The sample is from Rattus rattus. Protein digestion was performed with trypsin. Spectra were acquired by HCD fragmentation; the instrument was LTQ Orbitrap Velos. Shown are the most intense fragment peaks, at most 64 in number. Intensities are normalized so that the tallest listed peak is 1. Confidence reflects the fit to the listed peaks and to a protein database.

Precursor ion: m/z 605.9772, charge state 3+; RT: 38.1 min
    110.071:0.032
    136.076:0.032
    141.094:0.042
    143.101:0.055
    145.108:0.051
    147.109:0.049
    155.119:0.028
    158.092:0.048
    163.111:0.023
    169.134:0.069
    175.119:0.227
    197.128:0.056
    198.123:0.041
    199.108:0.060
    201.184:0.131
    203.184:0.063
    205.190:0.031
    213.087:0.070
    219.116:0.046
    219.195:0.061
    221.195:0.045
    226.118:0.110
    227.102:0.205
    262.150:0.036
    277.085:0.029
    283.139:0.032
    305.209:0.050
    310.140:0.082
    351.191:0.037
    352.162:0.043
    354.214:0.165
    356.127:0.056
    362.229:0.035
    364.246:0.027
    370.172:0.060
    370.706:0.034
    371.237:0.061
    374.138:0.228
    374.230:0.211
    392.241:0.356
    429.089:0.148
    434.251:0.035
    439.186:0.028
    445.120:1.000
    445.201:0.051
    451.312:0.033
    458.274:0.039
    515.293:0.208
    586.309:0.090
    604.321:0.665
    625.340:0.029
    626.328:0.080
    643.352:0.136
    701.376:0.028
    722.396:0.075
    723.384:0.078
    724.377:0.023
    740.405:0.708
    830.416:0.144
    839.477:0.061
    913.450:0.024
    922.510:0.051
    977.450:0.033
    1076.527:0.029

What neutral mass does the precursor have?
1814.910 Da, obtained as 3 × (m/z − 1.00728).

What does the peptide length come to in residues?
Length: 14 residues.

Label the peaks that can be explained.
175.119 [y(1) +R]; 371.237 [y(3) +PV]; 458.274 [y(4) +S]; 515.293 [y(5) +G]; 643.352 [y(6) +Q]; 740.405 [y(7) +P]; 370.706 [y(7)(2+)]; 839.477 [y(8) +V]; 392.241 [b(1) +(itraq8)-S]; 604.321 [b(3) +PD]; 701.376 [b(4) +P]; 830.416 [b(5) +E]; 977.450 [b(6) +M(ox)]; 1076.527 [b(7) +V]; 158.092 [y(1)-NH3]; 354.214 [y(3)-NH3]; 625.340 [y(6)-H2O]; 626.328 [y(6)-NH3]; 722.396 [y(7)-H2O]; 723.384 [y(7)-NH3]; 922.510 [y(9)-CH4SO]; 586.309 [b(3)-H2O]; 913.450 [b(6)-CH4SO]; 364.246 [a(1)]; 169.134 [int(VP-CO)]; 197.128 [int(VP)]; 198.123 [int(PQ-CO)]; 199.108 [int(PE-CO)]; 213.087 [int(PD)]; 226.118 [int(PQ)]; 227.102 [int(PE)]; 277.085 [int(EM(ox))]; 283.139 [int(PQG)]; 310.140 [int(PDP)]; 356.127 [int(PEM(ox)-H2O)]; 370.172 [int(PQGS)]; 374.138 [int(PEM(ox))]; 439.186 [int(PDPE)]; 305.209 [cleaved tag]; 724.377 [y(7)-NH3 iso1]

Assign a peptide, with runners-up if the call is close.
(itraq8)-SPDPEM(ox)VPQGSPVR, probability 0.99

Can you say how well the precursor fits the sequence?
Since the calculated m/z is 605.9786, the error works out to -2.3 ppm.